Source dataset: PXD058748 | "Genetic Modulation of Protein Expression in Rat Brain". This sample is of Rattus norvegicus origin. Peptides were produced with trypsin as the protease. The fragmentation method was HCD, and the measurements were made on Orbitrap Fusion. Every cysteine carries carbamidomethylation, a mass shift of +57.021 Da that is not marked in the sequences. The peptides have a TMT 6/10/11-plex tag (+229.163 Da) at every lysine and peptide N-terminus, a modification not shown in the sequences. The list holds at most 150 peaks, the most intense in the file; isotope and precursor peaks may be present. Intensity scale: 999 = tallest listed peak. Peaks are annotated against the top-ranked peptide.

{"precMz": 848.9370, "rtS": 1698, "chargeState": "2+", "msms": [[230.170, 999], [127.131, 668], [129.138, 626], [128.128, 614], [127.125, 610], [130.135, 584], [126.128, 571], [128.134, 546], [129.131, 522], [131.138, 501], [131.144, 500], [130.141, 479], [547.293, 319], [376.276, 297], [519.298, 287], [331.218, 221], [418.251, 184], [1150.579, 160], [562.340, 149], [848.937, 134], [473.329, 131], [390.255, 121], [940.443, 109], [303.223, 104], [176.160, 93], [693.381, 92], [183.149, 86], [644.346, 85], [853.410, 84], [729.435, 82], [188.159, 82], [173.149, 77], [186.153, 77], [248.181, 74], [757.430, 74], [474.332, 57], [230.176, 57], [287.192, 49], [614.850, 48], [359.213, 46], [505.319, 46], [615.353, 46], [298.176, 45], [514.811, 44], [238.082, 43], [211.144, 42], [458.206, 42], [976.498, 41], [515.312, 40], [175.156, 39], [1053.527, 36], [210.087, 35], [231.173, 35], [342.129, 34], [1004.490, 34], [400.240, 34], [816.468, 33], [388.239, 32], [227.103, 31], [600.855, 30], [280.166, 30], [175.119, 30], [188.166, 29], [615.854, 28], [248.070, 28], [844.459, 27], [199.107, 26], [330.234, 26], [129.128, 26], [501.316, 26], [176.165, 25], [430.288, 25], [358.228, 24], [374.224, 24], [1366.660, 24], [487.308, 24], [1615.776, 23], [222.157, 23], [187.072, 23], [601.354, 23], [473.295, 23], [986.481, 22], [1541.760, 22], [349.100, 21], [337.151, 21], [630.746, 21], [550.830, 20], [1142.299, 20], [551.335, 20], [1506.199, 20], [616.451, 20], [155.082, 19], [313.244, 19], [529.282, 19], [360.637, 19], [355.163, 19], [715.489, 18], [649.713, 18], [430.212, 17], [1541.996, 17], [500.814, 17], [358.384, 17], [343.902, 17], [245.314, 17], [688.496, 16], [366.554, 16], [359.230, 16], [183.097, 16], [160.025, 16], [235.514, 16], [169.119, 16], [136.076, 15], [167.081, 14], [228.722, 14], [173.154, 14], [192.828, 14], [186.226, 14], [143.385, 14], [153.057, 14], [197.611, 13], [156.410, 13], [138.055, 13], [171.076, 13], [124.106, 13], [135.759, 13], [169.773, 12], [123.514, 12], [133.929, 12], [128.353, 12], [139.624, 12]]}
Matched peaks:
  126.128 tag reporter
  127.125 tag reporter
  127.131 tag reporter
  128.128 tag reporter
  128.134 tag reporter
  129.128 tag reporter
  129.131 tag reporter
  129.138 tag reporter
  130.135 tag reporter
  130.141 tag reporter
  131.138 tag reporter
  131.144 tag reporter
  183.149 internal PL-CO
  187.072 internal GE
  199.107 internal EP-CO
  211.144 internal PL
  227.103 internal EP
  230.170 whole tag
  231.173 whole tag isotope
  248.070 internal SC
  280.166 internal PLS-H2O
  298.176 internal PLS
  303.223 a1
  331.218 b1
  349.100 internal CMG
  376.276 y1
  390.255 a2
  400.240 b2-H2O
  418.251 b2
  458.206 internal PLSC
  487.308 y2-H2O
  505.319 y2
  519.298 a3
  529.282 b3-H2O
  547.293 b3
  562.340 y3
  644.346 b4
  693.381 y4
  729.435 a5
  757.430 b5
  816.468 a6
  844.459 b6
  848.937 precursor++
  853.410 y5
  940.443 y6
  976.498 a7
  986.481 b7-H2O
  1004.490 b7
  1053.527 y7
  1150.579 y8
  1366.660 y10
Assignment: TSEPLSCMGEK
Probability: 99%
Monoisotopic mass: 1695.8577 Da
Precursor error: +1.0 ppm
Intensity explained: 83%
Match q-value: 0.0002
Organism: Rattus norvegicus
Observed mass: 1695.859 Da